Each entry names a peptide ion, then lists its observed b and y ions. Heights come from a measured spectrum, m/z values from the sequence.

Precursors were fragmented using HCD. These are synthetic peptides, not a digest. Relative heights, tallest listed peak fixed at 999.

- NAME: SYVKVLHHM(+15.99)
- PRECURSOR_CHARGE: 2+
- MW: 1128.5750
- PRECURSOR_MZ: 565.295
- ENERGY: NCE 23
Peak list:
166.053 (999) "y1"
251.103 (649) "b2"
303.112 (531) "y2"
350.171 (319) "b3"
390.713 (194) "y6++"
440.171 (460) "y3"
440.247 (676) "y7++"
482.772 (772) "b8++"
521.779 (81) "y8++"
553.255 (420) "y4"
577.334 (295) "b5"
652.324 (440) "y5"
690.419 (287) "b6"
780.419 (642) "y6"
827.477 (680) "b7"
879.487 (255) "y7"

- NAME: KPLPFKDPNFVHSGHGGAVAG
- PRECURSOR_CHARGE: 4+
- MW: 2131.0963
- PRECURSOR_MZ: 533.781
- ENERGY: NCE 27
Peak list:
147.076 (324) "y2"
226.155 (15) "b2"
246.145 (14) "y3"
339.239 (29) "b3"
413.745 (29) "b7++"
474.263 (47) "b12+++"
517.255 (11) "y16+++"
519.293 (18) "b9++"
567.967 (15) "b15+++"
583.360 (12) "b5"
586.974 (29) "b16+++"
592.827 (26) "b10++"
605.981 (155) "b17+++"
629.660 (999) "b18+++"
642.361 (28) "b11++"
653.818 (46) "y14++"
662.683 (360) "b19+++"
686.362 (74) "b20+++"
712.337 (13) "y9"
826.482 (34) "b7"
851.447 (9) "b15++"
879.957 (14) "b16++"
908.468 (9) "b17++"
943.987 (67) "b18++"

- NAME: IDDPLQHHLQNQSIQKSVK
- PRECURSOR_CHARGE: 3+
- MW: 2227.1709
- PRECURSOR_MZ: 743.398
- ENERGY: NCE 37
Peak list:
147.113 (999) "y1"
229.118 (750) "b2"
246.181 (328) "y2"
333.213 (977) "y3"
344.145 (516) "b3"
461.308 (866) "y4"
589.367 (574) "y5"
705.397 (231) "y12++"
773.926 (492) "y13++"
789.483 (686) "y7"
820.413 (448) "b14++"
943.024 (603) "y16++"
956.458 (417) "b8"
1031.584 (471) "y9"
1069.542 (336) "b9"
1159.643 (241) "y10"

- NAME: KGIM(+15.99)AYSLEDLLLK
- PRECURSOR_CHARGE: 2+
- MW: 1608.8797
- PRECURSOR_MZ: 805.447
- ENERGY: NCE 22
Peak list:
147.113 (550) "y1"
186.124 (52) "b2"
260.197 (791) "y2"
299.208 (107) "b3"
373.281 (293) "y3"
446.243 (97) "b4"
486.365 (999) "y4"
517.280 (217) "b5"
562.768 (365) "b10++"
601.392 (241) "y5"
619.310 (853) "b11++"
656.347 (155) "y11++"
675.852 (920) "b12++"
712.889 (121) "y12++"
730.435 (168) "y6"
732.394 (358) "b13++"
741.400 (239) "y13++"
767.376 (129) "b7"
843.519 (79) "y7"
880.460 (76) "b8"
930.551 (316) "y8"
1009.502 (125) "b9"
1093.614 (190) "y9"
1124.529 (807) "b10"
1164.651 (250) "y10"
1237.613 (404) "b11"
1311.687 (167) "y11"
1350.697 (740) "b12"
1463.781 (478) "b13"
1481.792 (459) "y13"

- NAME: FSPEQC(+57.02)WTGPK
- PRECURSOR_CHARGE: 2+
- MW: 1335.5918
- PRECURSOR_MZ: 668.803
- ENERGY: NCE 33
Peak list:
147.113 (324) "y1"
235.108 (161) "b2"
244.166 (207) "y2"
301.187 (167) "y3"
402.235 (139) "y4"
551.753 (999) "y9++"
588.314 (113) "y5"
595.269 (74) "y10++"
748.345 (195) "y6"
876.403 (311) "y7"
1005.446 (246) "y8"
1102.499 (262) "y9"

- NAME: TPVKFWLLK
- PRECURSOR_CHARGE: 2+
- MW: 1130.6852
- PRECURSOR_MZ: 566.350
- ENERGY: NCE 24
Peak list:
147.113 (453) "y1"
199.108 (257) "b2"
260.197 (305) "y2"
298.176 (267) "b3"
373.281 (39) "y3"
426.271 (112) "b4"
436.755 (73) "b7++"
467.300 (474) "y7++"
493.297 (73) "b8++"
515.826 (999) "y8++"
559.360 (112) "y4"
573.340 (85) "b5"
706.429 (385) "y5"
759.419 (68) "b6"
834.524 (503) "y6"
872.503 (372) "b7"
933.592 (492) "y7"
985.587 (541) "b8"
1030.645 (45) "y8"

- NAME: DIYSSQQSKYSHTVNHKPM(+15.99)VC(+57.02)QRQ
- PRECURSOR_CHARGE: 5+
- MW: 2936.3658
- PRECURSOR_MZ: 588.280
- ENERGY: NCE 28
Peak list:
147.076 (999) "y1"
229.118 (481) "b2"
467.715 (304) "y7++"
600.292 (81) "y9++"
600.780 (64) "b10++"
634.302 (79) "y15+++"
657.314 (183) "y10++"
690.335 (69) "y5"
706.011 (172) "y17+++"
706.848 (61) "y11++"
748.697 (128) "y18+++"
757.372 (182) "y12++"
791.383 (117) "y19+++"
820.394 (277) "y20+++"
825.901 (90) "y13++"
849.404 (121) "y21+++"
934.423 (172) "y7"

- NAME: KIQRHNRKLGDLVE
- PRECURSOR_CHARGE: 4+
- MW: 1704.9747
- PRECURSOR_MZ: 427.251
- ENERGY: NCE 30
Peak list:
148.060 (878) "y1"
242.186 (5) "b2"
247.129 (44) "y2"
263.677 (4) "b4++"
332.206 (14) "b5++"
389.228 (7) "b6++"
449.597 (208) "b11+++"
467.278 (24) "b7++"
487.292 (999) "b12+++"
520.314 (333) "b13+++"
531.326 (9) "b8++"
587.868 (11) "b9++"
616.378 (15) "b10++"
673.892 (454) "b11++"
730.434 (337) "b12++"